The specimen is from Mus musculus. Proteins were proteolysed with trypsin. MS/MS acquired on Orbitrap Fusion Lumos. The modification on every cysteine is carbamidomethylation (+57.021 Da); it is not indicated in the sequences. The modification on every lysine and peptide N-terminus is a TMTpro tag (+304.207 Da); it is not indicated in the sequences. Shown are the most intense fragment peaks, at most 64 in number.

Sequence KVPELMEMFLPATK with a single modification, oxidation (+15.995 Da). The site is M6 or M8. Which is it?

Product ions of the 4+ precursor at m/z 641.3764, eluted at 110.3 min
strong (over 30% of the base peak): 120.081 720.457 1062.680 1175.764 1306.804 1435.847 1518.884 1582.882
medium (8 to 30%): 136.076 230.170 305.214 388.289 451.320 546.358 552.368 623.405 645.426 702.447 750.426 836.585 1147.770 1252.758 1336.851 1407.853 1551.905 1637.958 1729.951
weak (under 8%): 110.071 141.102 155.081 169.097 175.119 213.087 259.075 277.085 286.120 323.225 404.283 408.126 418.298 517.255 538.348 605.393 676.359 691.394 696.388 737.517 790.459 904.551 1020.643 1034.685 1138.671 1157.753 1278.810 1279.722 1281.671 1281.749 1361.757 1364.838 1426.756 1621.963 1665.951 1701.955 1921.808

M8, not M6, is consistent with b6 at 1306.804 and b7 at 1435.847. Position of the modification: M8. Written out: KVPELMEM(+15.99)FLPATK.

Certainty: 0.98
Matched peaks: y1 at 451.320 | y2 at 552.368 | y3 at 623.405 | y4 at 720.457 | b1 at 737.517 | b2 at 836.585 | b4 at 1062.680 | b5 at 1175.764 | b6 at 1306.804 | b7 at 1435.847 | b8 at 1582.882 | b9 at 1729.951 | y3-18 at 605.393 | y4-18 at 702.447 | b5-18 at 1157.753 | b8-64 at 1518.884 | b9-64 at 1665.951 | a4 at 1034.685 | a5 at 1147.770 | a6 at 1278.810 | a7 at 1407.853 | a9 at 1701.955 | prec^2+ at 1281.749 | internal-PA-28 at 141.102 | internal-PA at 169.097 | internal-EM(+15.99)-18 at 259.075 | internal-EM(+15.99) at 277.085 | internal-MEM(+15.99) at 408.126 | F immonium at 120.081 | whole tag at 305.214